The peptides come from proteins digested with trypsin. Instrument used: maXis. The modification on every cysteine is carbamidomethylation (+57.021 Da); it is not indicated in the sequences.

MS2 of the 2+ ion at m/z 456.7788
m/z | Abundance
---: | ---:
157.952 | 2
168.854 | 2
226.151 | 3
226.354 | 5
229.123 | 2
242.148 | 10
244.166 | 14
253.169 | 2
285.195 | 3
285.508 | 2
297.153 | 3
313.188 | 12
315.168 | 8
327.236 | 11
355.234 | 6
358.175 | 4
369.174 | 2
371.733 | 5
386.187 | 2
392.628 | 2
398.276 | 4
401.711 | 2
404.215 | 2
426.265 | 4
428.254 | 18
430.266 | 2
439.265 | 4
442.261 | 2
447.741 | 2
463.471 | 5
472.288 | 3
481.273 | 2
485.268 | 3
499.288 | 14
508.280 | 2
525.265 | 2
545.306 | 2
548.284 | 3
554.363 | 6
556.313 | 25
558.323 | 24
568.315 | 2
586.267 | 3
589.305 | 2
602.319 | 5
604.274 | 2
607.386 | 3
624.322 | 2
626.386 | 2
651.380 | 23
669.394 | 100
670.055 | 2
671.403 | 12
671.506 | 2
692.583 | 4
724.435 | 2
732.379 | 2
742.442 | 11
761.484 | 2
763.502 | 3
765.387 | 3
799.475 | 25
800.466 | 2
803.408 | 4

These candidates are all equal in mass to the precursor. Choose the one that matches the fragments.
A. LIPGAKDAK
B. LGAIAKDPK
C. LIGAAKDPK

It is B, LGAIAKDPK. Matched b and y ions stand at 1 for A, 11 for B and 7 for C.

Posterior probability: 0.99
Fragment assignments:
244.166,y2
558.323,y5
671.403,y6
742.442,y7
371.733,y7++
799.475,y8
242.148,b3
355.234,b4
426.265,b5
554.363,b6
669.394,b7
724.435,y7-H2O
651.380,b7-H2O
327.236,a4
398.276,a5
313.188,int. GAIA
315.168,int. AKD